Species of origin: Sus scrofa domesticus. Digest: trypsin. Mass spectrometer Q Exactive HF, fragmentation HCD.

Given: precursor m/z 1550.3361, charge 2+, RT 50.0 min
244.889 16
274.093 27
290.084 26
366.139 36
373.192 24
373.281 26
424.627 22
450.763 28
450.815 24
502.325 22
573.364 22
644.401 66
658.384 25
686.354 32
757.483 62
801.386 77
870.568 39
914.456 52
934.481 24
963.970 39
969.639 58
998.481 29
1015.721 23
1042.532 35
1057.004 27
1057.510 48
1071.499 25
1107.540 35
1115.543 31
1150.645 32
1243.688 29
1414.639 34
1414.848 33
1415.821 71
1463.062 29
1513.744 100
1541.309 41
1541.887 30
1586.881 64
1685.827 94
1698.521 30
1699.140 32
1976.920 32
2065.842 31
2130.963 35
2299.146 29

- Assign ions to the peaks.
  [(373.281, "y3"), (502.325, "y4"), (573.364, "y5"), (644.401, "y6"), (757.483, "y7"), (870.568, "y8"), (969.639, "y9"), (1414.848, "y14"), (1586.881, "y16"), (373.192, "b3"), (686.354, "b6"), (801.386, "b7"), (914.456, "b8"), (1042.532, "b9"), (1513.744, "b13"), (1685.827, "b15"), (1115.543, "b21^2"), (963.970, "b18-H2O^2"), (1057.004, "b20-H2O^2"), (1057.510, "b20-NH3^2"), (1541.309, "precursor-H2O^2")]

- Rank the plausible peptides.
  VLC[+57.0215]ELADLQDKEVGDGTTSVVIIAAELLK (confidence 0.99)

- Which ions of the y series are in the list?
  y3, y4, y5, y6, y7, y8, y9, y14 and y16.

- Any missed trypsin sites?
  After K11; 1 in total.